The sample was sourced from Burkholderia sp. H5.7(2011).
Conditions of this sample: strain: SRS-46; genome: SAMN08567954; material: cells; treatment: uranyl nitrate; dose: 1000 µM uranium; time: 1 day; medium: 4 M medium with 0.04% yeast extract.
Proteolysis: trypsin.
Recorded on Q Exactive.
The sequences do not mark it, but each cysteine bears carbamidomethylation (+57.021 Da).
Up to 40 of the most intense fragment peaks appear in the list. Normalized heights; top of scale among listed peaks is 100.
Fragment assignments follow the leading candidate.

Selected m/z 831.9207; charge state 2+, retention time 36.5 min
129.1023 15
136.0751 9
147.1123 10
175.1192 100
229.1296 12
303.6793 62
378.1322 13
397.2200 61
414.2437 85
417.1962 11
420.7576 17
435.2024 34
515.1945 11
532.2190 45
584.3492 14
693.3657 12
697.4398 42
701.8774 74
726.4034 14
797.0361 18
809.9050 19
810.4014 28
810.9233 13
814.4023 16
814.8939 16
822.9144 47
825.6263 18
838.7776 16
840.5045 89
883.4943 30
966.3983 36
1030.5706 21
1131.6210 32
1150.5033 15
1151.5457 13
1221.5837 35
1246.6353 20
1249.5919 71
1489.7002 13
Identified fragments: y1 +R (175.1192); y4 +PAA (414.2437); y6 +AV (584.3492); y7 +I (697.4398); y9 +GE (883.4943); y10 +F (1030.5706); y11 +T (1131.6210); y12 +D (1246.6353); y13^2 +R (701.8774); b3 +MER (417.1962); b4 +D (532.2190); b8 (966.3983); b10 +IA (1150.5033); b11 +V (1249.5919); y2-NH3 (229.1296); y4-NH3 (397.2200); y13-NH3^2 (693.3657); b4-NH3 (515.1945); p-H2O^2 (822.9144)
Candidate sequences: {"MERDTFGEIAVPAAR": 0.99}
Molecular formula: C71H115N21O23S
Calculated monoisotopic mass: 1661.8195 Da
Error: +4.4 ppm
Bond coverage: 10 of 14
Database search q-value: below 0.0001
Protein match: Fumarate hydratase class II (fumC, A0A102KYT1)
Order not fixed by the main ion series: M1-E2, G7-E8, P12-A14